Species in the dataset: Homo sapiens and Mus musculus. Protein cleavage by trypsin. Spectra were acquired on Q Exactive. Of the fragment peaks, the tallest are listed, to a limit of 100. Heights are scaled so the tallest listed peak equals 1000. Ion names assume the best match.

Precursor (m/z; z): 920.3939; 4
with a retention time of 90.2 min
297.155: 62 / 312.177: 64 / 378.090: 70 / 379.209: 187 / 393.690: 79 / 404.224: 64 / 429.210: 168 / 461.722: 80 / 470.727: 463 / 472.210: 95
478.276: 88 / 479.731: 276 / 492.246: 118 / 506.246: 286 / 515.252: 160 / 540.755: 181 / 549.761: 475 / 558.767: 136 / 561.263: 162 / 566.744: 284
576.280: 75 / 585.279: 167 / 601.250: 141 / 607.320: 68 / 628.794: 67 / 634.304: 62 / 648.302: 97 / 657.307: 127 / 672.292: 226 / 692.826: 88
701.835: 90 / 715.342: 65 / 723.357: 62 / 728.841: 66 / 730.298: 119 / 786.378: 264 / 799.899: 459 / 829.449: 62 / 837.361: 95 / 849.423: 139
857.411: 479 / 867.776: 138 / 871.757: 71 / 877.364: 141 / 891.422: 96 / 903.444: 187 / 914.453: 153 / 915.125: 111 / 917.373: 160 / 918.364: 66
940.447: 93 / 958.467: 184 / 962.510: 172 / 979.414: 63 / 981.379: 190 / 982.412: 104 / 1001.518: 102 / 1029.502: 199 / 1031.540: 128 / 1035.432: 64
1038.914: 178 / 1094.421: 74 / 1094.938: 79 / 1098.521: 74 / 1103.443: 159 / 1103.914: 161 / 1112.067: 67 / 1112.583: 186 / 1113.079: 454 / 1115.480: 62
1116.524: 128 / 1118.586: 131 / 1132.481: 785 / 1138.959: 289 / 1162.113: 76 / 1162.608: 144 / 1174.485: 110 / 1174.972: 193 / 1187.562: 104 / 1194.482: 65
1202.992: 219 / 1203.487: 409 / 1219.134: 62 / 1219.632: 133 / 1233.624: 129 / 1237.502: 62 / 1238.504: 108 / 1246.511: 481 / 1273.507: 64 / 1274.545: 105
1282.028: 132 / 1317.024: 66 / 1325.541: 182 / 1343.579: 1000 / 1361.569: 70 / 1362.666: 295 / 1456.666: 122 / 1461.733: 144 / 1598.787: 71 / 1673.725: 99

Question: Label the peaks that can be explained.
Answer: {"312.177": "y_2 +HR", "472.210": "y_3 +C[Carbamidomethyl]", "601.250": "y_4 +E", "730.298": "y_5 +E", "877.364": "y_6 +F", "1035.432": "y_8 +GT", "1132.481": "y_9 +P", "566.744": "y_9(2+)", "1246.511": "y_10 +N", "1343.579": "y_11 +P", "672.292": "y_11(2+)", "1456.666": "y_12 +L", "728.841": "y_12(2+)", "1673.725": "y_14 +GC[Carbamidomethyl]", "837.361": "y_14(2+)", "917.373": "y_15(2+) +C[Carbamidomethyl]", "1038.914": "y_18(2+) +DGA", "1103.443": "y_19(2+) +E", "1138.959": "y_20(2+) +A", "1174.485": "y_21(2+) +A", "1202.992": "y_22(2+) +G", "1282.028": "y_24(2+) +AS", "1325.541": "y_25(2+) +S", "561.263": "b_5", "715.342": "b_7 +PG", "786.378": "b_8 +A", "393.690": "b_8(2+)", "857.411": "b_9 +A", "429.210": "b_9(2+)", "958.467": "b_10 +T", "479.731": "b_10(2+)", "1029.502": "b_11 +A", "515.252": "b_11(2+)", "1116.524": "b_12 +S", "558.767": "b_12(2+)", "1187.562": "b_13 +A", "701.835": "b_16(2+) +SGA", "1094.421": "y_19-18(2+)", "1094.938": "y_19-17(2+)", "1194.482": "y_22-17(2+)", "1237.502": "y_23-18(2+)", "1273.507": "y_24-17(2+)", "1317.024": "y_25-17(2+)", "940.447": "b_10-18", "470.727": "b_10-18(2+)", "506.246": "b_11-18(2+)", "1098.521": "b_12-18", "549.761": "b_12-18(2+)", "585.279": "b_13-18(2+)", "628.794": "b_14-18(2+)", "657.307": "b_15-18(2+)", "692.826": "b_16-18(2+)", "297.155": "int PGAA", "378.090": "int C[Carbamidomethyl]GC[Carbamidomethyl]", "1203.487": "y_22(2+)+i"}

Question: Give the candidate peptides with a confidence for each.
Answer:
1. SSERTPGAATASASGAAEDGAC[Carbamidomethyl]GC[Carbamidomethyl]LPNPGTFEEC[Carbamidomethyl]HR [99%]

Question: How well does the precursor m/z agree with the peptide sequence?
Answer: The deviation from the calculated m/z of 920.3955 is -1.7 ppm.